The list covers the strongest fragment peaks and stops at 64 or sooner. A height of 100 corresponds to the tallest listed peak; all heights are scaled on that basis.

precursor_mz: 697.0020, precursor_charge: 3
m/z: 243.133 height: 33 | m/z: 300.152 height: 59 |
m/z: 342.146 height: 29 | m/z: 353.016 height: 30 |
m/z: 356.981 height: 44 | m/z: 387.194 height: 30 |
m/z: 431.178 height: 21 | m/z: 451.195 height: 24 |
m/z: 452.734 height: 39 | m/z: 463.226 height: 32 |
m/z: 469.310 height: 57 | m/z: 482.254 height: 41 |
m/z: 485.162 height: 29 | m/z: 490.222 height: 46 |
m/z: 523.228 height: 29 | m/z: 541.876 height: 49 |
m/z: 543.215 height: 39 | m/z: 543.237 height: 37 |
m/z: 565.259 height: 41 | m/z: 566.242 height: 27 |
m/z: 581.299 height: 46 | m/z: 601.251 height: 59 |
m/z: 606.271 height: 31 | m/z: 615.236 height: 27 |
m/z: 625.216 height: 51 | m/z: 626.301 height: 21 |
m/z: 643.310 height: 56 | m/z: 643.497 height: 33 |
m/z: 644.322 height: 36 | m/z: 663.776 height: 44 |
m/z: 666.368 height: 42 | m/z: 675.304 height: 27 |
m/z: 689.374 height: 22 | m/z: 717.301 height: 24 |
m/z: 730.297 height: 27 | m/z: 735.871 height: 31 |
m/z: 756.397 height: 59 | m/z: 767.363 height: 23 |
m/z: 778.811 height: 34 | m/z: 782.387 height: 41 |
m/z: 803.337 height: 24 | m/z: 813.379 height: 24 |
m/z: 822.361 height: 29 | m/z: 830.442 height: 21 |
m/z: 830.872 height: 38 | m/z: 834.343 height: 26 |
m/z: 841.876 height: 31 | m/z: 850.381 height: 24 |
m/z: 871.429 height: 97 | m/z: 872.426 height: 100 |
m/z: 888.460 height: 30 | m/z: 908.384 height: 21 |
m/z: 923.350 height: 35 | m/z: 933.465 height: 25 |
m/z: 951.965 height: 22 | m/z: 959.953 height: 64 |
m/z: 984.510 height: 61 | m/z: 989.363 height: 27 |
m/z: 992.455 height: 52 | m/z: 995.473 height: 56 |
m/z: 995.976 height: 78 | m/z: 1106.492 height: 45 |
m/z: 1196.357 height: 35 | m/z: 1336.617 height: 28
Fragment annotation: y5 at 643.310, y6 at 756.397, y7 at 871.429, y8 at 984.510, y16++ at 959.953, y17++ at 995.473, b3 at 300.152, b5 at 601.251, y4-NH3 at 463.226, y5-NH3 at 626.301, y13-H2O++ at 735.871, y7 isotope at 872.426, y17++ isotope at 995.976
Candidate sequences: {"VAEWDKDFGGLDIYGTFR": 0.90}
PTMs: none; Calculated mass: 2087.9953 Da; Matched intensity: 31%; From protein: Ig-like domain-containing protein (GSONMT00049516001, A0A060XYF3); Position in protein: 57-74; Observed mass: 2087.984 Da; Residues whose order the peaks leave open: W4-D5, K6-G10, Y14-R18

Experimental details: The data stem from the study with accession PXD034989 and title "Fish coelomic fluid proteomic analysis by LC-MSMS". Digestion of the proteins employed trypsin. Which instrument? timsTOF Pro.